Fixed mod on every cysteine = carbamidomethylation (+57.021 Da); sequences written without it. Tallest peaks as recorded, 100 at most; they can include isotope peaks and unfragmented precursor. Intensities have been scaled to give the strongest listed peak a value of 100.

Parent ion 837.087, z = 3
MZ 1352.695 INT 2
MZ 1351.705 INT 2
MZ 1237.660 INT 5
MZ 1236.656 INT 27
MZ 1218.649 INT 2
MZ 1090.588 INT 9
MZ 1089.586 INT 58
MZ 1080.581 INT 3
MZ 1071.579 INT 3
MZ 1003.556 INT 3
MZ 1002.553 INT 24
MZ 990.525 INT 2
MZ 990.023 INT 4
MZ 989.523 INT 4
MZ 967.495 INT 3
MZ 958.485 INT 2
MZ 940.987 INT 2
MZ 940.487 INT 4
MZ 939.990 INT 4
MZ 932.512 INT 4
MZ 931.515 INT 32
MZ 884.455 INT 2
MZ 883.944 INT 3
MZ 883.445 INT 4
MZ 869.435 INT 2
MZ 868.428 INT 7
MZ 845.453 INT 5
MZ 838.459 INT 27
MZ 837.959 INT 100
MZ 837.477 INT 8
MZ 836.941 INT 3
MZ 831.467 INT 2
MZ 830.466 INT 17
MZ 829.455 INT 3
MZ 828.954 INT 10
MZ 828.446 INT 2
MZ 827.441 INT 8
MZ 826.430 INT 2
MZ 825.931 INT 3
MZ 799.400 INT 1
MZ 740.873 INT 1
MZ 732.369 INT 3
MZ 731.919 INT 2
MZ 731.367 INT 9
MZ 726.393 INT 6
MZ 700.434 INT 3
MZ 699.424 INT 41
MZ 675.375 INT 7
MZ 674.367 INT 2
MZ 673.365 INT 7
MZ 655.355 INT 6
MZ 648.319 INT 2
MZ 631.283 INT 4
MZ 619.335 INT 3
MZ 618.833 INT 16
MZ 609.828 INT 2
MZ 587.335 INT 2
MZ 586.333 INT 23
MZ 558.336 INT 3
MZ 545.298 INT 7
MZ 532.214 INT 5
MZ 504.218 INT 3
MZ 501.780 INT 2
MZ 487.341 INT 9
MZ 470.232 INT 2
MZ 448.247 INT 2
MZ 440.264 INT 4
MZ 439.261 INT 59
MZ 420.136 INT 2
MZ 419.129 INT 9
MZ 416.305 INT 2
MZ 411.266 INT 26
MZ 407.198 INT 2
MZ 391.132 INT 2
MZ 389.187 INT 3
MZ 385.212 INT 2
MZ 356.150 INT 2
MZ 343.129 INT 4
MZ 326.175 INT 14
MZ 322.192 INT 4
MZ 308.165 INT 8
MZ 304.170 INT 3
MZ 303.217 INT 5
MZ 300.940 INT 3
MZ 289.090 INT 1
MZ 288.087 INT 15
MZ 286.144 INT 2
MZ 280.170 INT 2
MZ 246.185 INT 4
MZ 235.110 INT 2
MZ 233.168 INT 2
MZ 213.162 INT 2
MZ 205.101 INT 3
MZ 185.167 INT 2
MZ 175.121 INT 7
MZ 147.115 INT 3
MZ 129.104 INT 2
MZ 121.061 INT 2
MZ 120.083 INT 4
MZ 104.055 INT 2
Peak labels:
147.115	y(1)
246.185	y(2)
448.247	y(4)
731.367	y(7)
868.428	y(8)
967.495	y(9)
1080.581	y(10)
1351.705	y(13)
740.873	y(14)++
825.931	y(16)++
883.445	y(17)++
939.990	y(18)++
989.523	y(19)++
288.087	b(3)
419.129	b(4)
532.214	b(5)
631.283	b(6)
129.104	y(1)-H2O
391.132	a(4)
504.218	a(5)
104.055	immonium M
289.090	b(3) iso1
420.136	b(4) iso1
732.369	y(7) iso1
826.430	y(16)++ iso1
869.435	y(8) iso1
883.944	y(17)++ iso1
940.487	y(18)++ iso1
940.987	y(18)++ iso2
990.023	y(19)++ iso1
990.525	y(19)++ iso2
Interpretation: DGDMIVIDGLEGDVLVHPADSDVK
Conf.: fairly confident
Modified residues: none
Calculated mass: 2508.2054 Da
Share of listed intensity explained: 15%
Backbone bonds with an ion: 15 of 23
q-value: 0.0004
From protein: Phosphoenolpyruvate-protein phosphotransferase (ptsP, A0A5F0N0H4)
Protein's organism: Carnobacterium divergens
Neutral mass: 2508.239 Da
Residues the ladder does not order: D1-D3, G9-L10, G12-V14, P18-D20, S21-D22

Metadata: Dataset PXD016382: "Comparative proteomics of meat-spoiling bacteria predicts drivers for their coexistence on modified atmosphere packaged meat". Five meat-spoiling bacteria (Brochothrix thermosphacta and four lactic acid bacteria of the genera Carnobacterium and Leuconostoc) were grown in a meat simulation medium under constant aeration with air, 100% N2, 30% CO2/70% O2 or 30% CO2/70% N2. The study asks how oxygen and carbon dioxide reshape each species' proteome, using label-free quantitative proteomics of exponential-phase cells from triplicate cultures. Sample details: material: bacterial cells; medium: meat simulation medium; time: exponential growth phase. The protease used was trypsin. Spectra from Q Exactive HF-X, fragmentation method HCD.